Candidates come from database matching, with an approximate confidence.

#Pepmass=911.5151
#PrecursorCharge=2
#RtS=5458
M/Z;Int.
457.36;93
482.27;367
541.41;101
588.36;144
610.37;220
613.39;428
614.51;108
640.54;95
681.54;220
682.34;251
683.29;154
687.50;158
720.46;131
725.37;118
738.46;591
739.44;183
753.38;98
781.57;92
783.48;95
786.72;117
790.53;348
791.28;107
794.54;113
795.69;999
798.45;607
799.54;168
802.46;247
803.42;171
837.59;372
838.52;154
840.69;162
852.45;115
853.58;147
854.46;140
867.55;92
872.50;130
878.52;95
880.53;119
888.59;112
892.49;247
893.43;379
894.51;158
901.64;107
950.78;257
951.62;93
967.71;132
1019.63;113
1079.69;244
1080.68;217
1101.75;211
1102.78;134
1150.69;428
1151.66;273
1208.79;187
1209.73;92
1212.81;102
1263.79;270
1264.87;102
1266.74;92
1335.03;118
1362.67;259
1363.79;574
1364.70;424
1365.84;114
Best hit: MTPSAALAEIVGAKPLPR 99%
PTMs: none
Elemental formula: C81H140N22O23S
Monoisotopic mass: 1821.0182 Da
Source protein: DNA topoisomerase domain protein (MXAN_1532, Q1DC39)
Protein's organism: Myxococcus xanthus
Precursor neutral mass: 1821.016 Da
Fragment matches: 795.69 (y16²⁺); 738.46 (y7); 1150.69 (y11); 837.59 (y8); 482.27 (y4); 1151.66 (y11 iso1); 1263.79 (y12); 1079.69 (y10); 610.37 (y5); 681.54 (y6); 739.44 (y7 iso1); 838.52 (y8 iso1); 720.46 (y7-H2O); 872.50 (b9); 725.37 (b8-H2O); 1264.87 (y12 iso1)

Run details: Sample: Myxococcus xanthus DK 1622. Sample details: strain: DK1622; material: colony cells from interaction zone; medium: CTT agar (1.5%); pairing: wild type with wild type (non-boundary); genotype: wild type. The protease here was trypsin. Tandem mass spectra were obtained on LTQ Orbitrap Velos by means of CID fragmentation. Expect fragment mass errors of up to 0.5 m/z.